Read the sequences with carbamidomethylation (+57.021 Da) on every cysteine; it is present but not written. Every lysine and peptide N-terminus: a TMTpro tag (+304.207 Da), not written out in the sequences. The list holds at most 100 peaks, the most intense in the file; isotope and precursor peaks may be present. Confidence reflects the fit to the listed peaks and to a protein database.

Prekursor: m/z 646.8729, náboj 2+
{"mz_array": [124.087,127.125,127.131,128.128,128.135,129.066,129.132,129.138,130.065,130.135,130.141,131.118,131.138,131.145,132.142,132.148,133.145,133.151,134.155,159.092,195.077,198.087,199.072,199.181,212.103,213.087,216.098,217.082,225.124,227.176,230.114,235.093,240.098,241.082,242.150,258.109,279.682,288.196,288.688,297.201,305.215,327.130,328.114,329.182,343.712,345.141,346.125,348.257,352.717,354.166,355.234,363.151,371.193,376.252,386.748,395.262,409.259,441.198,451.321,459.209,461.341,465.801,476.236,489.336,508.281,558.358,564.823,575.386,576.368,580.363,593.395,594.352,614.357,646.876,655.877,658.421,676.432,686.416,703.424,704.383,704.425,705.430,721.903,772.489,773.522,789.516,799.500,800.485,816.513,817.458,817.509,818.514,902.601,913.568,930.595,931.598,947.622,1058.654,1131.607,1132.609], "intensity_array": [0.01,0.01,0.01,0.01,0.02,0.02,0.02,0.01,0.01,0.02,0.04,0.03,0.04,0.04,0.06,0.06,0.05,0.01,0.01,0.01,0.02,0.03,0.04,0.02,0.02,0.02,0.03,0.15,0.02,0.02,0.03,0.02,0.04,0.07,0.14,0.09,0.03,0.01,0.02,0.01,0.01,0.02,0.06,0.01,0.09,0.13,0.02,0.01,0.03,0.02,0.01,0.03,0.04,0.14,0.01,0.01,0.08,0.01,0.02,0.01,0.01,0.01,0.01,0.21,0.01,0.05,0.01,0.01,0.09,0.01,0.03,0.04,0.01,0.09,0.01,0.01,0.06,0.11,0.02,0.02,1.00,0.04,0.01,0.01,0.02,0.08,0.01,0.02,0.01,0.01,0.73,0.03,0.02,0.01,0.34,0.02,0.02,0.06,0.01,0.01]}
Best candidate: AISQILQES (confidence 99%)
Mods: only the fixed ones
Formula: C50[13C]7H98N12[15N]2O19
Theoretical neutral mass: 1291.7308 Da
Error: +0.3 ppm
Backbone bonds with an ion: 7 of 8
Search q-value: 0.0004
Protein: E3 ubiquitin-protein ligase LRSAM1 (Lrsam1, Q80ZI6)
Position in protein: 442-450
Interpreted peaks:
tag reporter 127.125
tag reporter 127.131
tag reporter 128.128
tag reporter 128.135
tag reporter 129.132
tag reporter 129.138
tag reporter 130.135
tag reporter 130.141
tag reporter 131.138
tag reporter 131.145
tag reporter 132.142
tag reporter 132.148
tag reporter 133.145
tag reporter 133.151
tag reporter 134.155
SQ-H2O internal 198.087
IL-CO internal 199.181
SQ internal 216.098
y2-H2O 217.082
IL internal 227.176
QE-CO internal 230.114
y2 235.093
QE-H2O internal 240.098
QI internal 242.150
QE internal 258.109
tag ion 305.215
ISQ internal 329.182
y3-H2O 345.141
y3-NH3 346.125
a1 348.257
QIL internal 355.234
y3 363.151
LQE internal 371.193
b1 376.252
y4-NH3 459.209
a2 461.341
y4 476.236
b2 489.336
b3-H2O 558.358
b3 576.368
prec++ 646.876
a4 676.432
b4-H2O 686.416
b4 704.425
b4 isotope 705.430
a5 789.516
b5-H2O 799.500
b5-NH3 800.485
b5 817.509
b5 isotope 818.514
a6 902.601
b6-NH3 913.568
b6 930.595
b6 isotope 931.598
b7 1058.654

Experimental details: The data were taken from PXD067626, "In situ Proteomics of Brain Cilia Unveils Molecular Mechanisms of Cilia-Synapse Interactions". This one is from Mus musculus. Experimental condition: extract: streptavidin-enriched biotinylated proteins; fraction: fraction 5. Enzyme used for proteolysis: trypsin. Ion dissociation was performed by HCD.